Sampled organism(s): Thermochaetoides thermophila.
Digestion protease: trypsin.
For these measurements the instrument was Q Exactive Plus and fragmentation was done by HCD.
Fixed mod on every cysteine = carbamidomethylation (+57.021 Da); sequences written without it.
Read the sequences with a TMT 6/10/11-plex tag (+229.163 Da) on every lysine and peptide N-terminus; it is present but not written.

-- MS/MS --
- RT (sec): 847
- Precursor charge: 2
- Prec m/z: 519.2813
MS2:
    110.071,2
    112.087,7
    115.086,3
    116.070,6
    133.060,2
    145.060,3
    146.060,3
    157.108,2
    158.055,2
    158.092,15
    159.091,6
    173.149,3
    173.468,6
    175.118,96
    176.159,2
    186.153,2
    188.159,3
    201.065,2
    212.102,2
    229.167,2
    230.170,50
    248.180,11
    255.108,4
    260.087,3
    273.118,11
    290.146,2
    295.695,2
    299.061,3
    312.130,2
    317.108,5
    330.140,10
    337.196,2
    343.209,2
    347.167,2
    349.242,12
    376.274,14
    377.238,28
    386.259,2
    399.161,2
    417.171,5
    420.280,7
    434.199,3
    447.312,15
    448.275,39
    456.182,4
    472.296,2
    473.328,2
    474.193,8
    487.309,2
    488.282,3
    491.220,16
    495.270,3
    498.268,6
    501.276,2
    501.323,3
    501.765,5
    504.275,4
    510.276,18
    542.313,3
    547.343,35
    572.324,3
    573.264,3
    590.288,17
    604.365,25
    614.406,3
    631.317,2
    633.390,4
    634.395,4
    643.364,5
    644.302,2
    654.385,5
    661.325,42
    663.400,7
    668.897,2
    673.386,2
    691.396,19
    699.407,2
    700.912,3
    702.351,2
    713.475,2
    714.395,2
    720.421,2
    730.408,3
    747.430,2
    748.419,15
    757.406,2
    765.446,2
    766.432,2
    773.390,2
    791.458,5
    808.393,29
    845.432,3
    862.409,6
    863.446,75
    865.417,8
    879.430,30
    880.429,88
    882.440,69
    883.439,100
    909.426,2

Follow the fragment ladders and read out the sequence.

The precursor, m/z 519.2813 with charge state 2+, has neutral mass 1036.548 Da.

With water plus a proton (19.018) as the starting point, the y ladder from the C-terminus reads:
y1 175.118: +156.100 = R
y2 290.146: +115.028 = D
y3 347.167: +57.021 = G
y4 434.199: +87.032 = S
y5 491.220: +57.021 = G
y6 590.288: +99.068 = V
y7 661.325: +71.037 = A
The whole peptide (MH+) lies 376.23 above the last y ion, matching F with the terminal +229.16

The b ladder begins at 1.007 (a proton) and is read from the N-terminus:
b1 377.238: +376.231 = F with the terminal +229.16
b2 448.275: +71.037 = A
b3 547.343: +99.068 = V
b4 604.365: +57.022 = G
b5 691.396: +87.031 = S
b6 748.419: +57.023 = G
b7 863.446: +115.027 = D
Going from the last b ion to the whole peptide (MH+ minus water): 156.10 = R

The peptide in the match is FAVGSGDR, at 1036.550 Da by calculation.

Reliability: firm, 99%
What each peak is: y1 175.118; b7 863.446; whole tag 230.170; y7 661.325; b2 448.275; b3 547.343; b1 377.238; b4 604.365; b5 691.396; parent-H2O++ 510.276; y6 590.288; y5 491.220; y1-NH3 158.092; b6 748.419; a1 349.242; y2-NH3 273.118; y3-NH3 330.140; y5-NH3 474.193; a5 663.400; imm R-NH3 112.087; a2 420.280; y4-NH3 417.171; internal GSGD 317.108; b6-H2O 730.408; b7-H2O 845.432; y4 434.199; y6-NH3 573.264; internal SGD 260.087; internal GS 145.060; y7-NH3 644.302; y3 347.167; b5-H2O 673.386; y2 290.146; a6 720.421; y1-H2O 157.108